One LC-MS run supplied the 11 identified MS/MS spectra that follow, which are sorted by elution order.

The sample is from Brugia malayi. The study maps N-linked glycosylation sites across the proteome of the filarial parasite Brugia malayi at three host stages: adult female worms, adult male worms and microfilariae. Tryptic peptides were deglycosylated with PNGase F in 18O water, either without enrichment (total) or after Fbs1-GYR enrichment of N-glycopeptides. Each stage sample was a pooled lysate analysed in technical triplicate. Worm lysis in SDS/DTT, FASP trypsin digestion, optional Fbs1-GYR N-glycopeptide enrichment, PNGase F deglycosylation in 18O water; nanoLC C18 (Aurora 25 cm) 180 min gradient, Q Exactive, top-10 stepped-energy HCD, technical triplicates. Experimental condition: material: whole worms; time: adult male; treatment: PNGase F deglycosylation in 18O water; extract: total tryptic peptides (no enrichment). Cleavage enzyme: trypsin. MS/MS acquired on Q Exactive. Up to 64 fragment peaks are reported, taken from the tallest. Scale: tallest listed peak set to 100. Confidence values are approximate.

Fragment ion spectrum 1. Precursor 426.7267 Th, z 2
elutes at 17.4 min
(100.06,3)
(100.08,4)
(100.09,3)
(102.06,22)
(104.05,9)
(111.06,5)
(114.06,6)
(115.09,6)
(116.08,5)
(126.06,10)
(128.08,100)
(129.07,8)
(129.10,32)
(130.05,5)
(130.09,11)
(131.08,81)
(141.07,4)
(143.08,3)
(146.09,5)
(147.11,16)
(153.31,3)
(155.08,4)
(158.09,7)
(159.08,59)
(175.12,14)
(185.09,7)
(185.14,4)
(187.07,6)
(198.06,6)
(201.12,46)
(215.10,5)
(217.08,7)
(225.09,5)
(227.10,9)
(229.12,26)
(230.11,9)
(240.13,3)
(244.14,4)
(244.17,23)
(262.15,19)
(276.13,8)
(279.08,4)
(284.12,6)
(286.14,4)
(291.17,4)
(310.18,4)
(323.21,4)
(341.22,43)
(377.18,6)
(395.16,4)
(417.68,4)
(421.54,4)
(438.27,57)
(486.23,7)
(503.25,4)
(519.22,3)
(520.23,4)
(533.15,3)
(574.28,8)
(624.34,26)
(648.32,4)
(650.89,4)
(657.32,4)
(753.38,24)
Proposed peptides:
1) VEGEPPPK (99%)
Monoisotopic mass: 851.4389 Da
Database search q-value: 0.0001
From protein: non-specific serine/threonine protein kinase (bma-unc-22, A0A0K0JSP5)
Position in protein: 3190-3197
Order not fixed by the main ion series: none
Fragment ions:
102.06  imm. E
129.10  y1-H2O
130.09  y1-NH3
147.11  y1
201.12  a2
229.12  b2
244.17  y2
284.12  GEP internal
286.14  b3
323.21  y3-H2O
341.22  y3
438.27  y4
624.34  y6
753.38  y7

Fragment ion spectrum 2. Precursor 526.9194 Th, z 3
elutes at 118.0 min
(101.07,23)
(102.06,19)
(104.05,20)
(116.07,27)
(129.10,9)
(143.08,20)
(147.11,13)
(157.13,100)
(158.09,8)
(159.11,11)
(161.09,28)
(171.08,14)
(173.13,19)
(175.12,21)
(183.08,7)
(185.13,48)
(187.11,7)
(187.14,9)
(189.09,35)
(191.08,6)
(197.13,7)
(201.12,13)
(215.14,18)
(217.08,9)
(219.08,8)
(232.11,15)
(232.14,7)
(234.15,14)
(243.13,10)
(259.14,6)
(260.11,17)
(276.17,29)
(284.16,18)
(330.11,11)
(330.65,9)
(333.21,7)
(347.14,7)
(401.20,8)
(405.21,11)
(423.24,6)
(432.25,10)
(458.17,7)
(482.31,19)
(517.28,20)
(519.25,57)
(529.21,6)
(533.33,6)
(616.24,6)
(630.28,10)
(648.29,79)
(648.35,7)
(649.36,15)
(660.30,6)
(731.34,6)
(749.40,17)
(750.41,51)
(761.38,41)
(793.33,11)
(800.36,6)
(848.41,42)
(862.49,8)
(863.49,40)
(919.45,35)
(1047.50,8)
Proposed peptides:
1) AIESMQASLENETR (99%)
Monoisotopic mass: 1577.7355 Da
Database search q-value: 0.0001
Order not fixed by the main ion series: A1-I2, E3-S4
Fragment ions:
101.07  imm. Q
102.06  imm. E
104.05  imm. M
157.13  a2
158.09  y1-NH3
173.13  SL-CO internal
175.12  y1
185.13  b2
191.08  SM-CO internal
201.12  SL internal
215.14  IE-CO internal
217.08  ES internal
219.08  SM internal
232.11  MQ-CO internal
243.13  IE internal
259.14  y2-NH3
260.11  MQ internal
276.17  y2
347.14  SMQ internal
401.20  b4
405.21  y3
519.25  y4
630.28  y5-H2O
648.29  y5
660.30  b6
731.34  b7
761.38  y6
800.36  b8-H2O
848.41  y7
919.45  y8
1047.50  y9
Apparently also in the isolation window: STLTDSLVSK (2+), giving y1 147.11, b2 189.09, y2 234.15, y3 333.21, y5 533.33, y7 749.40, y8 862.49

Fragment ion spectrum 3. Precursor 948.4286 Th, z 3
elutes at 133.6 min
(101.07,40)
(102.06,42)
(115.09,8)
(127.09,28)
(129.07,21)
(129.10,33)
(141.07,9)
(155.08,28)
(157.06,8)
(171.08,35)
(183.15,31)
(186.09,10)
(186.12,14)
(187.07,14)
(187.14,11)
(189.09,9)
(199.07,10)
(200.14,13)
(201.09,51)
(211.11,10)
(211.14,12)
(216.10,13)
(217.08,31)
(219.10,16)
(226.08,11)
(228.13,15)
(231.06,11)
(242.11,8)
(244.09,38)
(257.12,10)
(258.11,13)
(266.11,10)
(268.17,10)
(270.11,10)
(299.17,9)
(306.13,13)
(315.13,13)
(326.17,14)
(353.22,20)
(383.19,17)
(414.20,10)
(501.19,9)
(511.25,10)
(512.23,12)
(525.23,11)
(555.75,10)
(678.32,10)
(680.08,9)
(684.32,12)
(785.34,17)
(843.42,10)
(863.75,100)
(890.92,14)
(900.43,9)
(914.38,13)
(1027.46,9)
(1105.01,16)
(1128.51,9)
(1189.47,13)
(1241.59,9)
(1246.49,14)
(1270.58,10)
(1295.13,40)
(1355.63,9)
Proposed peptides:
1) NEAGEANVELTLNIEGPLDEGADDASEA (90%)
Monoisotopic mass: 2842.2628 Da
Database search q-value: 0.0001
From protein: BMA-DIM-1 (bma-dim-1, A0A0K0J5A2)
Position in protein: 294-321
Order not fixed by the main ion series: N1-E2, G4-E5, A6-V8, I14-E15, P17-A25, E27-A28
Fragment ions:
102.06  imm. E
201.09  y2-H2O
216.10  a2
219.10  y2
226.08  b2-H2O
244.09  b2
258.11  EAG internal
268.17  GPL internal
306.13  y3
315.13  b3
326.17  PLD internal
383.19  GPLD internal
414.20  EANV internal
501.19  b5
512.23  PLDEG internal
785.34  b8
914.38  b9
1027.46  b10
1128.51  b11
1189.47  y12
1241.59  b12
1246.49  y13
1355.63  b13

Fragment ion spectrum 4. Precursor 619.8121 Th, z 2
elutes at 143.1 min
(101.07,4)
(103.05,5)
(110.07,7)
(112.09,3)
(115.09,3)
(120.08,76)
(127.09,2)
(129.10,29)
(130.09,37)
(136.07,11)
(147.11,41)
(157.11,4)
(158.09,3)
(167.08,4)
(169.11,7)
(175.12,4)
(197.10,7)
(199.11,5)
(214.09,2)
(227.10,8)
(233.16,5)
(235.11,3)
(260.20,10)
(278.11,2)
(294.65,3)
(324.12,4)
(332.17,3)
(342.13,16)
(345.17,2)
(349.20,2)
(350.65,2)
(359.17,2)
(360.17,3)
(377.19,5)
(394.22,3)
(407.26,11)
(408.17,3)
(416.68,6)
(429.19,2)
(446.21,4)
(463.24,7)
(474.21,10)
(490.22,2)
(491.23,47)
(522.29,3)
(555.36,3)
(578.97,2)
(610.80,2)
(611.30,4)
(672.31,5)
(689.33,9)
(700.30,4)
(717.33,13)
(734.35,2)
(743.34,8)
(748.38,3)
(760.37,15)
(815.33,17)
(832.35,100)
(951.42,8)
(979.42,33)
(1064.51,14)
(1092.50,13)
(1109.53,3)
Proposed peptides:
1) RGYNPEDFIK (99%)
Monoisotopic mass: 1237.6091 Da
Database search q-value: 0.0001
From protein: Alpha-1,4 glucan phosphorylase (bma-pygl-1, A0A0K0JKZ9)
Position in protein: 728-737
Order not fixed by the main ion series: R1-Y3
Fragment ions:
112.09  imm. R-NH3
120.08  imm. F
129.10  y1-H2O
130.09  y1-NH3
136.07  imm. Y
147.11  y1
197.10  b2-NH3
199.11  PE-CO internal
227.10  PE internal
260.20  y2
278.11  YN internal
294.65  b5^2
324.12  PED-H2O internal
342.13  PED internal
349.20  a3
350.65  b6-NH3^2
359.17  b6^2
360.17  b3-NH3
377.19  b3
407.26  y3
408.17  b7-NH3^2
416.68  b7^2
463.24  a4
474.21  b4-NH3
490.22  b8^2
491.23  b4
522.29  y4
610.80  parent-H2O^2
611.30  parent-NH3^2
689.33  a6
700.30  b6-NH3
717.33  b6
748.38  y6
815.33  b7-NH3
832.35  b7
951.42  a8
979.42  b8
1064.51  a9
1092.50  b9

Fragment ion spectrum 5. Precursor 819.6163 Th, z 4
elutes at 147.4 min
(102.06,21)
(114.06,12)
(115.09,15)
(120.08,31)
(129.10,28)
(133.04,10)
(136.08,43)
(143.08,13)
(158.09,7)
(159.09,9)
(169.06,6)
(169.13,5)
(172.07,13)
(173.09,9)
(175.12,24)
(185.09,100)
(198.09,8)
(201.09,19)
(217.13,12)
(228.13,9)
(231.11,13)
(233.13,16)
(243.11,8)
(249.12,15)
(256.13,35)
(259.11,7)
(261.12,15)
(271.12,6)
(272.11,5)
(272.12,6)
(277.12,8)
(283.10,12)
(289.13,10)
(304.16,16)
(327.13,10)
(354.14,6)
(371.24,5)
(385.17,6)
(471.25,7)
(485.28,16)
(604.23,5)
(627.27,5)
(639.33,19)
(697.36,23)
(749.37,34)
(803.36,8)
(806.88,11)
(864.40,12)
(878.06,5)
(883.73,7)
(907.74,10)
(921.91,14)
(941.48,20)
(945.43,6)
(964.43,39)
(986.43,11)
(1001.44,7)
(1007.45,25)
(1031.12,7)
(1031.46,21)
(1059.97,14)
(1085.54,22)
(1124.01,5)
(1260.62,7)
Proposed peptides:
1) (ac)-AAAEGNAELC(cam)KFEDDDGYPYLEVSREER (99%)
Monoisotopic mass: 3274.4361 Da
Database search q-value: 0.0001
From protein: BMA-MYO-3 (Bma-myo-3, A0A1P6BIP7)
Position in protein: 2-29
Order not fixed by the main ion series: N6-A7, E8-C10, G17-Y18, P19-E26
Fragment ions:
102.06  imm. E
114.06  b1
115.09  AA-CO internal
120.08  imm. F
133.04  imm. C(cam)
136.08  imm. Y
143.08  AA internal
158.09  y1-NH3
172.07  GN internal
173.09  AE-CO internal
175.12  y1
185.09  b2
201.09  AE internal
228.13  a3
233.13  YP-CO internal
243.11  GNA internal
249.12  FE-CO internal
256.13  b3
259.11  FE-H2O internal
261.12  YP internal
272.12  AAE internal
277.12  FE internal
289.13  C(cam)K internal
304.16  y2
385.17  b4
627.27  b7
639.33  y10^2
749.37  y12^2
806.88  y13^2
864.40  y14^2
883.73  y21^3
921.91  y15^2
945.43  y23^3
964.43  y24^3
986.43  y16^2
1007.45  y25^3
1031.12  y26^3
1031.46  y26^3 iso1
1059.97  y17^2
1124.01  y18^2
1260.62  y10-NH3

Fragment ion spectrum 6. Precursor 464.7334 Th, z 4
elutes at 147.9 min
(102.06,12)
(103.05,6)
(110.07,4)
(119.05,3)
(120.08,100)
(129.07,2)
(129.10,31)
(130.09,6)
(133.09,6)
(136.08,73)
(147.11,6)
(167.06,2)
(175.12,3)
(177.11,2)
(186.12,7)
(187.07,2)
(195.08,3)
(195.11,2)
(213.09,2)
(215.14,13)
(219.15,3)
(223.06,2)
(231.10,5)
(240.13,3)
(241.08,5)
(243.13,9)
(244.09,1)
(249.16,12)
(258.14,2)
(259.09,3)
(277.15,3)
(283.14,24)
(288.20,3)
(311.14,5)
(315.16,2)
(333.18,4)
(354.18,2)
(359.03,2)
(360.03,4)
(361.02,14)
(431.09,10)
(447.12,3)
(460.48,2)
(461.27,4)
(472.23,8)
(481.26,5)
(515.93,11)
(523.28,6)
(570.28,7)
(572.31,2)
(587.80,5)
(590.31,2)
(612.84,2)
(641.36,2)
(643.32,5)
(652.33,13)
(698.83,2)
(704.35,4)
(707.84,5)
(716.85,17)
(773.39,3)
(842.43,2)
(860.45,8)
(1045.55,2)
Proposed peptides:
1) FYLEEEGKGVNEKGEK (99%)
Monoisotopic mass: 1854.9000 Da
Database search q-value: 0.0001
From protein: Phosphoglycerate kinase (bma-pgk-1, A0A0H5S3P5)
Position in protein: 122-137
Order not fixed by the main ion series: G7-K8, G9-V10, G14-E15
Fragment ions:
102.06  imm. E
120.08  imm. F
129.10  y1-H2O
130.09  y1-NH3
136.08  imm. Y
147.11  y1
186.12  GK internal
187.07  EG internal
215.14  LE-CO internal
231.10  EE-CO internal
241.08  EE-H2O internal
243.13  LE internal
244.09  NE internal
249.16  YL-CO internal
258.14  y2-H2O
259.09  EE internal
277.15  YL internal
283.14  a2
311.14  b2
315.16  y3-H2O
333.18  y3
461.27  y4
515.93  y14^3
523.28  y10^2
570.28  y15^3
572.31  y5-H2O
587.80  y11^2
590.31  y5
643.32  y12-H2O^2
652.33  y12^2
704.35  y6
707.84  y13-H2O^2
716.85  y13^2
773.39  y14^2
842.43  y8-H2O
860.45  y8
1045.55  y10

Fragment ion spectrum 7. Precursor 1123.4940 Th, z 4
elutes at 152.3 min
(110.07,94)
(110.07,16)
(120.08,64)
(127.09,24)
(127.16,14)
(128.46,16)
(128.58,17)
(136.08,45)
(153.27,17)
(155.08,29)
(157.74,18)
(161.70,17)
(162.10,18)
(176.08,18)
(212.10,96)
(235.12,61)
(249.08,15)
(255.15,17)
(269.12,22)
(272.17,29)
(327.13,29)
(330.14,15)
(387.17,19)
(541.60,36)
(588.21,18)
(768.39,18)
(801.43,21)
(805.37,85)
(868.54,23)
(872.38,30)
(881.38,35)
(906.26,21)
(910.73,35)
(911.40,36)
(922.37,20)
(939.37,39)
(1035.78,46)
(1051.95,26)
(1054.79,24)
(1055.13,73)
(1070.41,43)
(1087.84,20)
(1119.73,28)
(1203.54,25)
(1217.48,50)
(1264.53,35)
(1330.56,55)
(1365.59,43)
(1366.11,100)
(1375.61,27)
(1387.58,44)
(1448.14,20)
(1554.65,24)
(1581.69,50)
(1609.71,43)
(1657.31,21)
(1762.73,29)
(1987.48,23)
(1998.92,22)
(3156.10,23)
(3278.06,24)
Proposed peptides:
1) EGGLEHSNDMFIGPNYPNDSTIYTNDPHLNC(cam)QSNLC(cam)NPR (90%)
Monoisotopic mass: 4489.9386 Da
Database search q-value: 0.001
From protein: Bm9345 (Bm9345, A0A0I9N898)
Position in protein: 707-745
Order not fixed by the main ion series: E1-D9, P14-Y16, P17-I22, Y23-D26, P27-H28, L29-N37, P38-R39
Fragment ions:
110.07  imm. H
120.08  imm. F
127.09  GP-CO internal
136.08  imm. Y
155.08  GP internal
212.10  PN internal
235.12  PH internal
255.15  y2-NH3
269.12  GPN internal
272.17  y2
327.13  PND internal
330.14  QSN internal
805.37  y13^2
872.38  b16-H2O^2
881.38  b16^2
910.73  y23^3
939.37  b9
1051.95  y17^2
1070.41  b10
1217.48  b11
1330.56  b12
1365.59  y23^2
1375.61  y11
1387.58  b13
1609.71  y13

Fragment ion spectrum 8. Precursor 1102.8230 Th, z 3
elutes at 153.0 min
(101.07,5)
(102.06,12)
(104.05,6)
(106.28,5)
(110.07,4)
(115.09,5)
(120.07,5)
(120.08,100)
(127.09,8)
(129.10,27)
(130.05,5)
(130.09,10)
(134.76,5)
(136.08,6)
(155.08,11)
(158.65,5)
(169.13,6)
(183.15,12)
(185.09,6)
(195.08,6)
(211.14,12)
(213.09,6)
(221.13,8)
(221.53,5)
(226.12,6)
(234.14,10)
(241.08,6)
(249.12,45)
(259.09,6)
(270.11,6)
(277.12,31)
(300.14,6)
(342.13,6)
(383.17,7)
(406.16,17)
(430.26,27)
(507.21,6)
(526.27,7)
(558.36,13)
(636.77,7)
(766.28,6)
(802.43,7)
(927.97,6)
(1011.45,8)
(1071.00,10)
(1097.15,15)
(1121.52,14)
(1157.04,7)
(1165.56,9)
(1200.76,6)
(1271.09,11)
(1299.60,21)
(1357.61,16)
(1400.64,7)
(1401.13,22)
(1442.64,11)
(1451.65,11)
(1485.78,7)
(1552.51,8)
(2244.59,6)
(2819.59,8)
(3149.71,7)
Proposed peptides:
1) FEETSDGPMATPLMTEQEFTFDEDKPVSK (90%)
Monoisotopic mass: 3305.4632 Da
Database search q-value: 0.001
From protein: Bm5950, isoform a (Bm5950, A0A0J9XPZ5)
Position in protein: 390-418
Order not fixed by the main ion series: F1-E2, S5-D6, P8-M9, P12-F19, T20-D22, E23-D24, P26-V27, S28-K29
Fragment ions:
101.07  imm. Q
102.06  imm. E
104.05  imm. M
120.08  imm. F
127.09  GP-CO internal
129.10  y1-H2O
130.09  y1-NH3
155.08  GP internal
183.15  PL-CO internal
211.14  PL internal
234.14  y2
241.08  EE-H2O internal
249.12  a2
259.09  EE internal
270.11  DGP internal
277.12  b2
300.14  PMA internal
406.16  b3
430.26  y4
507.21  b4
558.36  y5
766.28  b7
802.43  y7
1071.00  y18^2
1097.15  parent-NH3^3
1121.52  y19^2
1157.04  y20^2
1165.56  y10
1271.09  y22^2
1299.60  y23^2
1400.64  y25^2
1401.13  y25^2 iso1
1442.64  y26-NH3^2

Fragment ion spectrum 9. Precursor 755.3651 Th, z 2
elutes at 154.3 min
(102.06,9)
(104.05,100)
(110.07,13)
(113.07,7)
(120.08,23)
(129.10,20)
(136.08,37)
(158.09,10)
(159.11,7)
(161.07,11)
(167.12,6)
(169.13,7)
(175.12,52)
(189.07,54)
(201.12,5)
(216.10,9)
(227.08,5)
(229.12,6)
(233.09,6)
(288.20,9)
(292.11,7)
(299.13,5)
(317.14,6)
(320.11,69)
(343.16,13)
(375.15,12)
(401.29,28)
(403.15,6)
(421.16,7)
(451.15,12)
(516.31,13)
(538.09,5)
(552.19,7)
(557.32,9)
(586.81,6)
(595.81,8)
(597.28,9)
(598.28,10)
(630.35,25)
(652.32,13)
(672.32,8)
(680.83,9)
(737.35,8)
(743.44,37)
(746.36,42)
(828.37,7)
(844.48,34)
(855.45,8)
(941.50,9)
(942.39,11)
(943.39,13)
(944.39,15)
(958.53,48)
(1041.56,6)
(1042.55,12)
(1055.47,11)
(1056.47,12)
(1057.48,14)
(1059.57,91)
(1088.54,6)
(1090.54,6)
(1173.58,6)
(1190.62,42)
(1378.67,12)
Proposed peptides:
1) MGMMTNTLNDLIR (99%)
Monoisotopic mass: 1508.7149 Da
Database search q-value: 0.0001
From protein: Fatty acid synthase (Bm2014, A0A4E9F532)
Position in protein: 690-702
Order not fixed by the main ion series: none
Fragment ions:
104.05  imm. M
158.09  y1-NH3
161.07  a2
175.12  y1
189.07  b2
201.12  DL-CO internal
216.10  TN internal
229.12  DL internal
233.09  MT internal
288.20  y2
292.11  a3
299.13  TNT-H2O internal
317.14  TNT internal
320.11  b3
343.16  LND internal
401.29  y3
421.16  GMMT internal
451.15  b4
516.31  y4
552.19  b5
586.81  y10-H2O^2
595.81  y10^2
630.35  y5
652.32  y11-H2O^2
680.83  y12-H2O^2
743.44  y6
746.36  parent-H2O^2
844.48  y7
941.50  y8-NH3
958.53  y8
1041.56  y9-H2O
1042.55  y9-NH3
1059.57  y9
1173.58  y10-NH3
1190.62  y10
1378.67  y12

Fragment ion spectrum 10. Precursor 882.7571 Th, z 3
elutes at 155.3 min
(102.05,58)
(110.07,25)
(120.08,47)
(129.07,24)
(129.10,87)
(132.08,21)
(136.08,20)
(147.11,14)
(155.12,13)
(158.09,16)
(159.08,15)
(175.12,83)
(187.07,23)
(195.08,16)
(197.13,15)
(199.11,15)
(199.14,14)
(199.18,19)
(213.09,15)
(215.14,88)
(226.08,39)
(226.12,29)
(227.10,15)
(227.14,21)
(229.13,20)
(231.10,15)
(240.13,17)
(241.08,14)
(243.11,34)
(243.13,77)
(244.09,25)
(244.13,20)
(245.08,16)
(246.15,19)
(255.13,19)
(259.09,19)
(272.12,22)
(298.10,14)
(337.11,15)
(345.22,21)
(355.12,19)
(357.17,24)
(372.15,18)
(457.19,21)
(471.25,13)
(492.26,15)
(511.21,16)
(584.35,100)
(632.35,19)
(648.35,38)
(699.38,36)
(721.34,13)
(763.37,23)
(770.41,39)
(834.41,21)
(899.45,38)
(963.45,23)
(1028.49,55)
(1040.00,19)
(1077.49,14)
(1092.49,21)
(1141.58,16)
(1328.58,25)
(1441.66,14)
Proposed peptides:
1) IENQEGVDKADEIIEEADGVM(ox)VAR (99%)
Monoisotopic mass: 2645.2490 Da
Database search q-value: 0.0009
From protein: Pyruvate kinase (Bma-pyk-1, A0A0K0JAY7)
Position in protein: 296-319
Order not fixed by the main ion series: I1-E2, Q4-E12, G19-V20
Fragment ions:
102.05  imm. E
158.09  y1-NH3
175.12  y1
215.14  a2
229.13  y2-NH3
243.13  b2
244.09  ADG internal
246.15  y2
272.12  GVD internal
345.22  y3
357.17  b3
372.15  ENQ internal
492.26  y4
584.35  y6-CH4SO
648.35  y6
699.38  y7-CH4SO
721.34  b13^2
763.37  y7
770.41  y8-CH4SO
834.41  y8
899.45  y9-CH4SO
963.45  y9
1028.49  y10-CH4SO
1092.49  y10
1141.58  y11-CH4SO
1328.58  b12
1441.66  b13

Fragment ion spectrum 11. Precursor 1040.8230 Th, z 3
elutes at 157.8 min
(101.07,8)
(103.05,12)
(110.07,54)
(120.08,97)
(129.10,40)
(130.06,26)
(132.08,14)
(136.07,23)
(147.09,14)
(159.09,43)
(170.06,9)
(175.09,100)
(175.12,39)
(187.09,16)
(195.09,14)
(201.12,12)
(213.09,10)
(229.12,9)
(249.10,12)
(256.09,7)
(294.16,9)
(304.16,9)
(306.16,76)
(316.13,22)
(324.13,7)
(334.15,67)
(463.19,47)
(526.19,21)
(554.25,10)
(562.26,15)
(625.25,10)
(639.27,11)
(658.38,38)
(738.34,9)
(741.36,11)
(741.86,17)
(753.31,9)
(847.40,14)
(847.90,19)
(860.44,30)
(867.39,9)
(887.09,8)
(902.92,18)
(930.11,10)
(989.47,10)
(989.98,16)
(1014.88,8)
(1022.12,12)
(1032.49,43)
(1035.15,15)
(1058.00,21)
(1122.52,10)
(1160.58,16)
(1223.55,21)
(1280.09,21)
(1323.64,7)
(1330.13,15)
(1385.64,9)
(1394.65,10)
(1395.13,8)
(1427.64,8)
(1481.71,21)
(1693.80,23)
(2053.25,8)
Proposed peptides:
1) FWEVISDEHGVQPDGTYKGDSDLQIER (99%)
Monoisotopic mass: 3119.4472 Da
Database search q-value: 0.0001
Order not fixed by the main ion series: F1-W2, S6-D7, G10-Q12, P13-D14, G15-T16, G19-D20, S21-D22, L23-I25
Fragment ions:
101.07  imm. Q
110.07  imm. H
120.08  imm. F
136.07  imm. Y
159.09  imm. W
175.12  y1
195.09  HG internal
201.12  IS internal
213.09  PD internal
229.12  EV internal
294.16  HGV internal
304.16  y2
306.16  a2
316.13  WE internal
324.13  EHG internal
334.15  b2
463.19  b3
562.26  b4
658.38  y5
741.36  y13^2
741.86  y13^2 iso1
847.40  y15^2
847.90  y15^2 iso1
860.44  y7
902.92  y16-NH3^2
989.47  y18^2
989.98  y18^2 iso1
1032.49  y9
1058.00  y19^2
1122.52  y20^2
1160.58  y10
1223.55  y22^2
1280.09  y23^2
1323.64  y11
1385.64  y25-NH3^2
1427.64  b12
1481.71  y13
1693.80  y15